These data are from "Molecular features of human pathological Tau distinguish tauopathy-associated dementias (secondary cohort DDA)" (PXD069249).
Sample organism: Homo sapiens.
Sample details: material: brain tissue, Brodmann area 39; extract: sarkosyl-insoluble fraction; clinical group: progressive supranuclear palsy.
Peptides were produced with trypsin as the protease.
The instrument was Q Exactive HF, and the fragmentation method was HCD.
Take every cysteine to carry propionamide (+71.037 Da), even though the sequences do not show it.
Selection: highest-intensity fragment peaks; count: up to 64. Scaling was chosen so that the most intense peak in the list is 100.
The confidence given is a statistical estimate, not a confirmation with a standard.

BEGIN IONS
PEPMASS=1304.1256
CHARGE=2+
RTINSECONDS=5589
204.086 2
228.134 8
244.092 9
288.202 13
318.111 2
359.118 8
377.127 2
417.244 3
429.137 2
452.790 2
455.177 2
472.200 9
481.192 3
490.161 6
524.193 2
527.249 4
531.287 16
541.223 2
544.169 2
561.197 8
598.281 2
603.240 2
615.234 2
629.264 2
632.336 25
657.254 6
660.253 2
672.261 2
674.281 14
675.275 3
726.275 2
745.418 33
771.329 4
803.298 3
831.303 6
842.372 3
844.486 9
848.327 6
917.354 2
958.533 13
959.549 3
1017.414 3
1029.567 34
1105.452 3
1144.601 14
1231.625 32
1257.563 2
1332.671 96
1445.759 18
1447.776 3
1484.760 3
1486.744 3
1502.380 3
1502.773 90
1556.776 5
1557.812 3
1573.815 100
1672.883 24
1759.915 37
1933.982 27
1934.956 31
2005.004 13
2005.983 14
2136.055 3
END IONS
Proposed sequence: LNEDMACSVAGITSDANVLTNELR
Estimated probability: 0.99
Mods: only the fixed ones
Elemental formula: C106H179N31O41S2
Calculated monoisotopic mass: 2606.2316 Da
Error: +1.9 ppm
Bonds covered: 20 of 23
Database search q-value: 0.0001
From protein: Proteasome subunit alpha type-4 (PSMA4, P25789)
Taxon: Homo sapiens
Observed mass: 2606.237 Da
Residues the ladder does not order: L1-N2, E3-D4, L23-R24
Fragment ions:
1573.815 y15
1332.671 y12
1502.773 y14
1759.915 y17
1029.567 y9
745.418 y6
1231.625 y11
632.336 y5
1672.883 y16
1445.759 y13
531.287 y4
1144.601 y10
674.281 b6
288.202 y2
958.533 y8
2005.004 y19
472.200 b4
844.486 y7
244.092 int(NE)
228.134 b2
359.118 int(NED)
657.254 b6-17
848.327 b7
490.161 int(NEDM)
831.303 b7-17
1556.776 y15-17
417.244 y3
2136.055 y20
1484.760 y14-18
603.240 b5
455.177 b4-17
318.111 int(DMA)
1257.563 b12-18
917.354 b8-18